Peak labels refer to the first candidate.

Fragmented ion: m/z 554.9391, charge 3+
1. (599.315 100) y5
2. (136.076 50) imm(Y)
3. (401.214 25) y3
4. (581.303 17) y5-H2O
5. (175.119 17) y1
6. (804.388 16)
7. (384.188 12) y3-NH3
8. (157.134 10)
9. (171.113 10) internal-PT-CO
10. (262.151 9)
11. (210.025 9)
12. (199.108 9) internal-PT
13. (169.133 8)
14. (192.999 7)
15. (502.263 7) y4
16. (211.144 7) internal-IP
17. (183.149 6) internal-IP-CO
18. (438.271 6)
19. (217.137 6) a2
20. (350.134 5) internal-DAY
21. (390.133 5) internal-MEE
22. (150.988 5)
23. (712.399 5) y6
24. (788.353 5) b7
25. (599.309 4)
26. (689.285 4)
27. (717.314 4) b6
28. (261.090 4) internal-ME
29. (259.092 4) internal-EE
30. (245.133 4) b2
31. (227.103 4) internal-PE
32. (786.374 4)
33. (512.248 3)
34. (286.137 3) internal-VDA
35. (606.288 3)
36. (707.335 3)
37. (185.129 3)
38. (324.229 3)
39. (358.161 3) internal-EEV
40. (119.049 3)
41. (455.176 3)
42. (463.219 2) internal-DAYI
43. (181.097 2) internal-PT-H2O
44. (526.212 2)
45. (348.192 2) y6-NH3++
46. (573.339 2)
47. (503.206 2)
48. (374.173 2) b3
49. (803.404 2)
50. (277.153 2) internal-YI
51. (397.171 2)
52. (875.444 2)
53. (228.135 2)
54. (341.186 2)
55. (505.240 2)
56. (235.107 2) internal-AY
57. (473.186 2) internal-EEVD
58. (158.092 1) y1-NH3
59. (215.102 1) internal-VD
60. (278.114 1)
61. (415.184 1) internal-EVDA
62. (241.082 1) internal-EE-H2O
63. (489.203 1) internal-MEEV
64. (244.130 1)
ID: LMEEVDAYIPTPER
Match confidence: 0.99
Not ruled out: -
PTMs: none
Chemical formula: C73H115N17O25S
Share of listed intensity explained: 73%
Backbone bonds with an ion: 9 of 13
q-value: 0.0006
Precursor neutral mass: 1661.795 Da

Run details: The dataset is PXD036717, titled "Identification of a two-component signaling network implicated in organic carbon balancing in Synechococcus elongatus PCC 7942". Organism: Synechococcus elongatus PCC 7942 = FACHB-805. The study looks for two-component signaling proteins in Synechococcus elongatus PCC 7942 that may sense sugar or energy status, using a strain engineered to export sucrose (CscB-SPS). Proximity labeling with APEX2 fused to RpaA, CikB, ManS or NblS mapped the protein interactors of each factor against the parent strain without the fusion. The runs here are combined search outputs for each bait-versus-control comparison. Sample conditions: strain: PCC 7942; material: cells; genotype: sucrose export strain (CscB-SPS); extract: streptavidin-enriched biotinylated proteins; comparison: RpaA-APEX2 bait versus parent strain without fusion. Proteolysis was carried out with trypsin. Data were collected on Q Exactive. The peak lists were processed by MaxQuant, which moves fragments of known charge to their 1+ m/z.